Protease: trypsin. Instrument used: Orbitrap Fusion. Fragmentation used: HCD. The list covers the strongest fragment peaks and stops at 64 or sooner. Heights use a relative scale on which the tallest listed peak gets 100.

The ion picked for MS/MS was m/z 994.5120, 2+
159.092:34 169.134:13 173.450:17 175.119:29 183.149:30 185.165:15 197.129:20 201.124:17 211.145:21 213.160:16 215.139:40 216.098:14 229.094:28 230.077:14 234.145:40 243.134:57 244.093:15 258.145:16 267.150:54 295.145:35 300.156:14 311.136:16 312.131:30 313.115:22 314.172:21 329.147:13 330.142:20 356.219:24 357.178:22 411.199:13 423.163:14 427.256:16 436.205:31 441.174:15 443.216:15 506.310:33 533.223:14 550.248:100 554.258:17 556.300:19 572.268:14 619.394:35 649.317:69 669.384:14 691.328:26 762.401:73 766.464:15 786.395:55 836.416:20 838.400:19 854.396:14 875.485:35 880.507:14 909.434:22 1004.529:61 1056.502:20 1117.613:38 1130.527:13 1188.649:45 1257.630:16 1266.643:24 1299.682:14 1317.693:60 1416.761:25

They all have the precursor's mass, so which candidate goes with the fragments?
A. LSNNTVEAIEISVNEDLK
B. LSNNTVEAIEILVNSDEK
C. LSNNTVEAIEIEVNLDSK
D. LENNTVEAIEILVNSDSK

Option D. Totals of matched b and y ions: 1 for A, 2 for B, 2 for C and 14 for D.

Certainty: near certain, 99%
Fragment ions: {"185.17": "LV-CO internal", "201.12": "TV internal", "213.16": "LV internal", "215.14": "a2", "216.10": "NT internal", "229.09": "NN internal", "234.15": "y2", "243.13": "b2", "244.09": "EN internal", "300.16": "VEA internal", "312.13": "NNT-H2O internal", "314.17": "EAI internal", "330.14": "NNT internal", "356.22": "IEI internal", "357.18": "b3", "427.26": "AIEI internal", "436.21": "y4", "443.22": "EAIE internal", "533.22": "y5-NH3", "550.25": "y5", "554.26": "b5-H2O", "572.27": "b5", "649.32": "y6", "762.40": "y7", "854.40": "b8-NH3", "875.49": "y8", "1004.53": "y9", "1117.61": "y10", "1188.65": "y11", "1299.68": "y12-H2O", "1317.69": "y12", "1416.76": "y13"}